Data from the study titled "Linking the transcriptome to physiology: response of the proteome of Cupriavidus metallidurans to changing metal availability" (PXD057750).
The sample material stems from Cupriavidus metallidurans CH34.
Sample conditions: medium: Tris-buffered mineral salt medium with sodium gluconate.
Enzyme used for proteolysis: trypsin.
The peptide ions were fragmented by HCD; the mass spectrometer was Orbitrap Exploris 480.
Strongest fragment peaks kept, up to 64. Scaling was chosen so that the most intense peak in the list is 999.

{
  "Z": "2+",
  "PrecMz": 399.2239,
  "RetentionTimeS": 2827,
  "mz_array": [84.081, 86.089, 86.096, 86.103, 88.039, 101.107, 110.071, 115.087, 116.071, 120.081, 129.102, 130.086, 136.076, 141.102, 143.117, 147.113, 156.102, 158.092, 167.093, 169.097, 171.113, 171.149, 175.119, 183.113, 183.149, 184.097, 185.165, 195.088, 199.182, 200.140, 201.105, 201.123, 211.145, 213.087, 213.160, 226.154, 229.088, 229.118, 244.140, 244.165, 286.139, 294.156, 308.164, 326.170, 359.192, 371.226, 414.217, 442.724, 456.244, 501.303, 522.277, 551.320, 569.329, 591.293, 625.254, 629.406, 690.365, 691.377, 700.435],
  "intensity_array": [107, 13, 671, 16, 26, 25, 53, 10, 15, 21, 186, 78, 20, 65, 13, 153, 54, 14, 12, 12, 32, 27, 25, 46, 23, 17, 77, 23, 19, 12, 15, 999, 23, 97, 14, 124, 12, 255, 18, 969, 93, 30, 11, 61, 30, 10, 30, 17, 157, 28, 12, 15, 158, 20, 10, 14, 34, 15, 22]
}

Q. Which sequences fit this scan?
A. DILPDPK
Est. probability: 0.99

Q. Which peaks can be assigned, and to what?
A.
  201.123 a2
  244.165 y2
  86.096 immonium L/I
  229.118 b2
  129.102 y1-18
  569.329 y5
  456.244 y4
  147.113 y1
  226.154 y2-18
  84.081 immonium K-17
  213.087 internal PD
  130.086 y1-17
  326.170 internal LPD
  359.192 y3
  88.039 a1
  101.107 immonium K
  211.145 internal LP
  183.149 internal LP-28
  551.320 y5-18

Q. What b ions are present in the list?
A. b2.

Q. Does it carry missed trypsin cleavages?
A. No missed cleavages.